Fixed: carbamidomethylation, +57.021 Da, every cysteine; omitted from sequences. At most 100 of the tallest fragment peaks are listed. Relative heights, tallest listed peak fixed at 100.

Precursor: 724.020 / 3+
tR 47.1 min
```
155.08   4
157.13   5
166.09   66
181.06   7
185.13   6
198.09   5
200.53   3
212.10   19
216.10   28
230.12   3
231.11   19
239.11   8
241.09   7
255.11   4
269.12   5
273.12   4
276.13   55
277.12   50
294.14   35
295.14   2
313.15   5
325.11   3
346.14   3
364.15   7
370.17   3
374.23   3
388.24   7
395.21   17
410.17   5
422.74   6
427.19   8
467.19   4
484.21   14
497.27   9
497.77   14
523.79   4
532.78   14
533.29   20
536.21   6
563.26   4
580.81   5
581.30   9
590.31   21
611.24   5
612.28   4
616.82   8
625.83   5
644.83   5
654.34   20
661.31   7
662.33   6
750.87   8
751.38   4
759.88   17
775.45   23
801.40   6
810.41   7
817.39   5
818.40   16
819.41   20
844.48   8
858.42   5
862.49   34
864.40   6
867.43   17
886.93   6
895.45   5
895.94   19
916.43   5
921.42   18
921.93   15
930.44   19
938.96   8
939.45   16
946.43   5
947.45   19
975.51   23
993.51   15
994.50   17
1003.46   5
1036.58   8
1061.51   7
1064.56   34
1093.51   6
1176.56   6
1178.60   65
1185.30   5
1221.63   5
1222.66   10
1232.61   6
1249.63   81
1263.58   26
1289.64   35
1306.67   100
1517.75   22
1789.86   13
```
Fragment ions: [(166.09, "y1"), (294.14, "y2"), (864.40, "y8"), (921.42, "y9"), (239.11, "b2"), (395.21, "b3"), (775.45, "b7"), (388.24, "b7²⁺"), (862.49, "b8"), (993.51, "b9"), (497.27, "b9²⁺"), (1064.56, "b10"), (532.78, "b10²⁺"), (1178.60, "b11"), (1249.63, "b12"), (1306.67, "b13"), (1517.75, "b15"), (1789.86, "b18"), (895.45, "b18²⁺"), (938.96, "b19²⁺"), (276.13, "y2-H2O"), (277.12, "y2-NH3"), (364.15, "y3-NH3"), (844.48, "b8-H2O"), (422.74, "b8-H2O²⁺"), (975.51, "b9-H2O"), (523.79, "b10-H2O²⁺"), (580.81, "b11-H2O²⁺"), (581.30, "b11-NH3²⁺"), (1232.61, "b12-NH3"), (616.82, "b12-NH3²⁺"), (1289.64, "b13-NH3"), (644.83, "b13-H2O²⁺"), (750.87, "b15-NH3²⁺"), (801.40, "b16-NH3²⁺"), (858.42, "b17-NH3²⁺"), (886.93, "b18-NH3²⁺"), (930.44, "b19-NH3²⁺"), (155.08, "internal-PG"), (198.09, "internal-NT-H2O"), (212.10, "internal-PN"), (216.10, "internal-NT"), (255.11, "internal-TNG-H2O"), (269.12, "internal-GPN"), (273.12, "internal-TNG"), (295.14, "internal-PNT-H2O"), (313.15, "internal-PNT"), (370.17, "internal-GPNT"), (427.19, "internal-PNTN"), (484.21, "internal-PNTNG")]
Leading candidate: HTRPGLLSMANAGPNTNGSQF, probability 99%
Modifications: none
Elemental formula: C91H144N30O30S
Explained intensity: 68%
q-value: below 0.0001
Protein: Peptidyl-prolyl cis-trans isomerase (SMACR_01404, A0A8S8ZUD7)
Termini: one end was not made by the enzyme
Residues whose order the peaks leave open: H1-T2, P4-L7, P14-N15, T16-G18

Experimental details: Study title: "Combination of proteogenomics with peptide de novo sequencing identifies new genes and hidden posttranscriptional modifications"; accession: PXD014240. Derived from Sordaria macrospora. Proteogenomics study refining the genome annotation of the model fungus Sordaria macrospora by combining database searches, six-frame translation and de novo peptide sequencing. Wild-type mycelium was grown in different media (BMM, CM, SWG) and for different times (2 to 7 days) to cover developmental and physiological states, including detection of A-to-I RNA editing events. Recorded for this sample: strain: R19027 (wild type); genotype: wild type; genome: PRJNA391581; material: mycelium; time: 7 days; medium: BMM liquid medium; method: trypsin digestion, pH 8. Proteins were cut into peptides with trypsin.